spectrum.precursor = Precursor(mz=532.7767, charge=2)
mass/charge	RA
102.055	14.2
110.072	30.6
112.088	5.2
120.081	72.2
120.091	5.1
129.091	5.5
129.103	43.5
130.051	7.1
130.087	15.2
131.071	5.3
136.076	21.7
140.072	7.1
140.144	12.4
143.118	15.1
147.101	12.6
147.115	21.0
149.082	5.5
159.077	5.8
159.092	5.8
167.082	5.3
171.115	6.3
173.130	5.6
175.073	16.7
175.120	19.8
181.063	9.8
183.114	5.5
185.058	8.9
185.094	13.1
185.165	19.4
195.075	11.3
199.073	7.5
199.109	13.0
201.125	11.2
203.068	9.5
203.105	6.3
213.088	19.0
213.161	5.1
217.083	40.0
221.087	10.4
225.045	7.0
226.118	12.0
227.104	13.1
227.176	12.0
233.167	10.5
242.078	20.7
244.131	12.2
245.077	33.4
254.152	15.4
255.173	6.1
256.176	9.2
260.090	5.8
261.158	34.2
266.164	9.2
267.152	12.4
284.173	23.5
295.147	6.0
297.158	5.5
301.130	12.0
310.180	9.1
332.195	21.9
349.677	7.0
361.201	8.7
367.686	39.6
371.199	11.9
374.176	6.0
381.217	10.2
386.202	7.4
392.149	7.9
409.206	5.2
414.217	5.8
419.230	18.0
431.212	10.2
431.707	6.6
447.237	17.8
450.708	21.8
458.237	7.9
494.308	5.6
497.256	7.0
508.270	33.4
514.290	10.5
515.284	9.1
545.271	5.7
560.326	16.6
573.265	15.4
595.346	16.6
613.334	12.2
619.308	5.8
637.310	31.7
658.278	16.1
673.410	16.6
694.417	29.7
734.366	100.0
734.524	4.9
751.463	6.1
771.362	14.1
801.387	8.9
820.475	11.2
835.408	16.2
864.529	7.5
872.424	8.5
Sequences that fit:
- DEFLIYHK, 0.99
Mods: none
Chemical formula: C51H73N11O14
Monoisotopic mass: 1063.5338 Da
Precursor mass error: +4.7 ppm
Source protein: Small ribosomal subunit protein mS27 (MRP13, P12686)
Position in protein: 49-56
Termini: one end was not made by the enzyme
Assignments:
| m/z | ion |
|---|---|
| 102.055 | E immonium |
| 110.072 | H immonium |
| 120.081 | F immonium |
| 129.103 | y1-H2O |
| 130.087 | y1-NH3 |
| 136.076 | Y immonium |
| 147.115 | y1 |
| 217.083 | a2 |
| 245.077 | b2 |
| 266.164 | y2-H2O |
| 267.152 | y2-NH3 |
| 284.173 | y2 |
| 392.149 | b3 |
| 414.217 | int. IYH |
| 447.237 | y3 |
| 450.708 | b7-H2O++ |
| 560.326 | y4 |
| 673.410 | y5 |
| 820.475 | y6 |

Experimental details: The specimen is from Saccharomyces cerevisiae. Sample conditions: material: mitochondria; genotype: fmp40 deletion; method: Orbitrap Exploris 480, DDA positive mode. The digest was prepared with trypsin. Ion dissociation was performed by HCD.